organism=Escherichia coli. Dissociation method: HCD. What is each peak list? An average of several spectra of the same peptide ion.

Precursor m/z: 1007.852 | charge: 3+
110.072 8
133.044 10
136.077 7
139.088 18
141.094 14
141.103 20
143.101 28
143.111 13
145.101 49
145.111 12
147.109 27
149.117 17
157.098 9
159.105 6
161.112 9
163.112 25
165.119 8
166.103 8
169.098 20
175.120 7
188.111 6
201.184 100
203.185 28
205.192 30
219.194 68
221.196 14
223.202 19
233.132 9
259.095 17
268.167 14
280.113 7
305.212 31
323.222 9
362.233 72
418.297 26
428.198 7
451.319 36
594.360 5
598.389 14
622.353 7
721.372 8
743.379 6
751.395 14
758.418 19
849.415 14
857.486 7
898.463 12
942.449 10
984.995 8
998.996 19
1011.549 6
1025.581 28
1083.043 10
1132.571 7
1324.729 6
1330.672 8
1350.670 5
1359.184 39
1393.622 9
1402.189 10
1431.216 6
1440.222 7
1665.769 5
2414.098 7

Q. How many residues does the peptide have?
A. 21 residues in total.

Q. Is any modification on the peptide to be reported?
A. Yes, it is modified: an iTRAQ 8-plex tag on the N-terminus, carbamidomethylation on C7, carbamidomethylation on C19 and an iTRAQ 8-plex tag on K21.

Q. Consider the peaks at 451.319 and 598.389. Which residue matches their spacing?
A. Measured gap 147.070 versus residue mass 147.068: a match to phenylalanine (F).

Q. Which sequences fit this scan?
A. (itraq8)-GPYEFIC(cam)TGRPDEGIPAVC(cam)FK(itraq8)
ID confidence: near certain

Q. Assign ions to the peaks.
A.
133.044: imm(C(cam))
136.077: imm(Y)
268.167: GIP internal
305.212: tag ion
362.233: b1
428.198: PAVC(cam) internal
451.319: y1
594.360: a3
598.389: y2
622.353: b3
743.379: b10(2+)
751.395: b4
758.418: y3
849.415: b12(2+)
857.486: y4
898.463: b5
942.449: b14(2+)
998.996: b15(2+)
1011.549: b6
1025.581: y6
1083.043: b17(2+)
1132.571: b18(2+)
1324.729: y9
1330.672: y20(2+)